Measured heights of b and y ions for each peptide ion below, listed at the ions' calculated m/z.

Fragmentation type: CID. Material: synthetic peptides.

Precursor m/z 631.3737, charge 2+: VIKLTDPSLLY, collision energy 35
<peaks>
182.081	4 <y1>
213.160	4 <b2>
295.165	17 <y2>
341.255	4 <b3>
408.249	1 <y3>
454.339	6 <b4>
484.295	24 <b9++>
540.837	100 <b10++>
555.386	37 <b5>
592.334	46 <y5>
670.413	49 <b6>
707.361	34 <y6>
808.409	5 <y7>
854.498	4 <b8>
921.493	18 <y8>
967.582	50 <b9>
1049.588	23 <y9>
1080.666	26 <b10>
</peaks>

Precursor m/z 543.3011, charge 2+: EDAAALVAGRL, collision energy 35
<peaks>
245.077	4 <b2>
288.203	5 <y2>
316.114	3 <b3>
345.224	29 <y3>
385.748	2 <y8++>
387.151	5 <b4>
416.262	37 <y4>
421.266	8 <y9++>
458.188	10 <b5>
477.754	100 <b10++>
515.330	46 <y5>
571.272	11 <b6>
628.414	17 <y6>
670.341	15 <b7>
699.451	10 <y7>
741.378	18 <b8>
770.488	3 <y8>
798.399	3 <b9>
841.525	8 <y9>
954.500	9 <b10>
</peaks>

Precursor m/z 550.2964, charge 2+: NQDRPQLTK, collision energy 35
<peaks>
243.109	24 <b2>
248.160	38 <y2>
306.148	3 <b5++>
358.136	38 <b3>
361.245	18 <y3>
370.178	9 <b6++>
371.732	18 <y6++>
426.720	21 <b7++>
429.246	9 <y7++>
477.244	29 <b8++>
489.303	6 <y4>
493.275	32 <y8++>
514.237	47 <b4>
586.356	41 <y5>
611.290	6 <b5>
739.348	41 <b6>
742.457	100 <y6>
852.432	100 <b7>
857.484	47 <y7>
953.480	94 <b8>
</peaks>